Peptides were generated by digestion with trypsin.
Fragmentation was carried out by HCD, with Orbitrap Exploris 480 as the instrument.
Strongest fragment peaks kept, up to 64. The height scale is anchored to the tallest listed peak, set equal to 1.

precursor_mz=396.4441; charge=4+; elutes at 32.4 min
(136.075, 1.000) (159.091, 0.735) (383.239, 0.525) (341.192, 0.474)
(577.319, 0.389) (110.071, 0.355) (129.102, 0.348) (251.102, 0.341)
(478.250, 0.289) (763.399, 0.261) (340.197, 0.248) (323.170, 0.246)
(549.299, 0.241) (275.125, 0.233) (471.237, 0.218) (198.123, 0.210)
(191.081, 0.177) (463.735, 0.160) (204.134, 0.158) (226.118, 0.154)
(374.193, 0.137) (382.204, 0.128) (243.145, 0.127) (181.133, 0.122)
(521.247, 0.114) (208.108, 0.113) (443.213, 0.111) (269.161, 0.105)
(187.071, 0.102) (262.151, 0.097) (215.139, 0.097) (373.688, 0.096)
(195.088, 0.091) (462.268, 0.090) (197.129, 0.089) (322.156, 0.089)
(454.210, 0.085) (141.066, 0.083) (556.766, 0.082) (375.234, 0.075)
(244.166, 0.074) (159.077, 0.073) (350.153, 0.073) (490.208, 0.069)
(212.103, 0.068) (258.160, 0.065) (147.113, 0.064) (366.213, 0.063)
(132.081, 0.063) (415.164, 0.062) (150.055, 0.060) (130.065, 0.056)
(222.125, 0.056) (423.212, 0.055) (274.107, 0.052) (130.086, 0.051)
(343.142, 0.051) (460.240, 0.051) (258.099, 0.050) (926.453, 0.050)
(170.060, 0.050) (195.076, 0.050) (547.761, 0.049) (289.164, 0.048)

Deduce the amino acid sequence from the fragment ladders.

For the precursor at m/z 396.4441 in charge state 4+, the neutral mass is 1581.747 Da.

y series | from C-terminus | start H2O + H+ (19.018):
y1 147.113: +128.095 = K
y2 204.134: +57.021 = G
y3 341.192: +137.058 = H
y4 478.250: +137.058 = H
y5 577.319: +99.069 = V
y6 763.399: +186.080 = W
y7 926.453: +163.054 = Y
Subtracting the last y ion from MH+: 656.30 = a gap (residues unknown)

b series, N-terminal end first, starting from the mass of a proton (1.007):
b2 243.145: +242.138 = tentatively E + L/I, or K + N, order unknown
b3 340.197: +97.052 = P
b4 471.237: +131.040 = M

From b 471.237, y 926.453 and the neutral mass: 186.07 = tentatively W, or A + D, or E + G, order unknown

Combined: [242.138]PM[186.07]YWVHHGK. These steps give only the mass of each gap.

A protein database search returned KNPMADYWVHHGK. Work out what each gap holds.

Gap 242.138 -> KN (242.138)
Gap 186.07 -> AD (186.064)
Calculated mass 1581.751 Da; observed 1581.747 Da.

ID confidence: 99%
Fragment matches: y1 147.113 | y2 204.134 | y3 341.192 | y4 478.250 | y5 577.319 | y5^2+ 289.164 | y6 763.399 | y6^2+ 382.204 | y7 926.453 | y7^2+ 463.735 | y8^2+ 521.247 | y9^2+ 556.766 | b2 243.145 | b3 340.197 | b4 471.237 | y1-H2O 129.102 | y1-NH3 130.086 | y4-H2O 460.240 | y6-NH3^2+ 373.688 | y9-H2O^2+ 547.761 | b2-NH3 226.118 | b3-NH3 323.170 | b4-NH3 454.210 | int AD-CO 159.077 | int AD 187.071 | int HG 195.088 | int NP 212.103 | int HH 275.125 | int NPM 343.142 | int VHH 374.193 | int PMAD 415.164 | int WVH 423.212 | Imm-H 110.071 | Imm-Y 136.075 | Imm-W 159.091